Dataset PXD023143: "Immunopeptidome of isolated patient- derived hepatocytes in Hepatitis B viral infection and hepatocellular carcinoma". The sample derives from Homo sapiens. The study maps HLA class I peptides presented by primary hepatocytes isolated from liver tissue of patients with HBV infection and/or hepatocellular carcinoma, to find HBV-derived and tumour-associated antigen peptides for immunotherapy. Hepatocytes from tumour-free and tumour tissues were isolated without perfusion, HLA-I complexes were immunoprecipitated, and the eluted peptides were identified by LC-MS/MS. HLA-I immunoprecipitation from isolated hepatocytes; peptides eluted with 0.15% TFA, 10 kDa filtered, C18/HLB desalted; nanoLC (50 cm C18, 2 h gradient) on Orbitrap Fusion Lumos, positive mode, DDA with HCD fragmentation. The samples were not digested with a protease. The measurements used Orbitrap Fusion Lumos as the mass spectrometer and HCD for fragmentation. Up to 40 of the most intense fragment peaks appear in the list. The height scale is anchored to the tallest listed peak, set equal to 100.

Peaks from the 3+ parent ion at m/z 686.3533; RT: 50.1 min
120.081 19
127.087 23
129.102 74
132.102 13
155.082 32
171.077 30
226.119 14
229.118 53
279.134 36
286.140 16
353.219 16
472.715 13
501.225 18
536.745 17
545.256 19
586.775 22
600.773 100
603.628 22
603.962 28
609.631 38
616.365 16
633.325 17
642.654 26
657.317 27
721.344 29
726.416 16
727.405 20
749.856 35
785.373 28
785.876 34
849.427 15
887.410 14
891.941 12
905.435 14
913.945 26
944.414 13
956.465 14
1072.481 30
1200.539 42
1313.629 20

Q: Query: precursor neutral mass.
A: Taking the proton mass 1.00728 off the m/z and then multiplying by 3 gives 2056.038 Da.

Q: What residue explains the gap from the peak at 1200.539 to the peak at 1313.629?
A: gap=113.090; residue=leucine or isoleucine (L/I); residue mass=113.084

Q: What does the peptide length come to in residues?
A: 19 amino acid residues.

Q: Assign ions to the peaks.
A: y1 132.102, y6 616.365, b8 944.414, b8++ 472.715, b9++ 501.225, b10 1072.481, b10++ 536.745, b11 1200.539, b11++ 600.773, b12 1313.629, b12++ 657.317, b13++ 721.344, b14++ 749.856, b15++ 785.373, b16++ 849.427, b17++ 913.945, y7-H2O 726.416, y7-NH3 727.405, b17-NH3++ 905.435, EV internal 229.118, b15++ isotope 785.876

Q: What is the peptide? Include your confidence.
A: SDDHYRVAGAQIQGAKEVL [near certain]

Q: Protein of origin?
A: NAD(P) transhydrogenase, mitochondrial (NNT, Q13423), residues 102 to 120.

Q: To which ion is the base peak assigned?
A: The peak at m/z 600.773 comes from b11++, that is, the first 11 residues (SDDHYRVAGAQ), charge 2+.